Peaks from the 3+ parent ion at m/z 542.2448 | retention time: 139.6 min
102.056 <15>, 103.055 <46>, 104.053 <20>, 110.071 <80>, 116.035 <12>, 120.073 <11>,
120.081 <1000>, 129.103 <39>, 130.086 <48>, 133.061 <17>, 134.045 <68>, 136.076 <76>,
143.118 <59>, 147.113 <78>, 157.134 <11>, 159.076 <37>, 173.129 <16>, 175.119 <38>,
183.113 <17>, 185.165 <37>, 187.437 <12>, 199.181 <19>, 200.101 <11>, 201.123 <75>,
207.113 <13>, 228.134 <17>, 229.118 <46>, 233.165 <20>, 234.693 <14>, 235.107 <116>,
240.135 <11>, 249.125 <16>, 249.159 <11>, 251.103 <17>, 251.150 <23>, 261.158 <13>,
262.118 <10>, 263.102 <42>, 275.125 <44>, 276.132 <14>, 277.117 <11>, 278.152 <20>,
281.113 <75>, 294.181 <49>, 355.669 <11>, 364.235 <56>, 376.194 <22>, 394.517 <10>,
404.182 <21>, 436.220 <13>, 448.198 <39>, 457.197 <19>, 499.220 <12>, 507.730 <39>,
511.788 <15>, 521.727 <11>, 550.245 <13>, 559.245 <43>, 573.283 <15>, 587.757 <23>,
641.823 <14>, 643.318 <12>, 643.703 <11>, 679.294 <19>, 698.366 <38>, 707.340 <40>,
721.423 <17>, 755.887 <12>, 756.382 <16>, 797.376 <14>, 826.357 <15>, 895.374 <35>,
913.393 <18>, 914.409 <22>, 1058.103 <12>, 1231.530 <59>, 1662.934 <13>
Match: HHFQEFSFGGGLFD [very high, 99%]
Modifications: none
Mass error: +1.2 ppm
Backbone bonds with an ion: 9 of 13
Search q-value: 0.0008
Source protein: DnaJ homolog subfamily B member 9 (DNAJB9, Q9UBS3)
Residues: 154-167
Cleavage: one end was not made by the enzyme
Annotated peaks: y1 at 134.045 | y2 at 281.113 | b2 at 275.125 | b5 at 679.294 | b6 at 826.357 | b7 at 913.393 | b7++ at 457.197 | b9++ at 559.245 | b10++ at 587.757 | b11 at 1231.530 | y1-H2O at 116.035 | y2-H2O at 263.102 | b3-H2O at 404.182 | b7-H2O++ at 448.198 | b8-H2O++ at 521.727 | internal-FS-CO at 207.113 | internal-GGL at 228.134 | internal-LF-CO at 233.165 | internal-FS at 235.107 | internal-EF-CO at 249.125 | internal-LF at 261.158 | internal-FGG at 262.118 | internal-FQ at 276.132 | internal-EF at 277.117 | immonium E at 102.056 | immonium H at 110.071 | immonium F at 120.081

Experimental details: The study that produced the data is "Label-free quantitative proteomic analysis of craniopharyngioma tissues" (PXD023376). Sample organism: Homo sapiens. Digested with trypsin. MS instrument: Q Exactive Plus | fragmentation: HCD.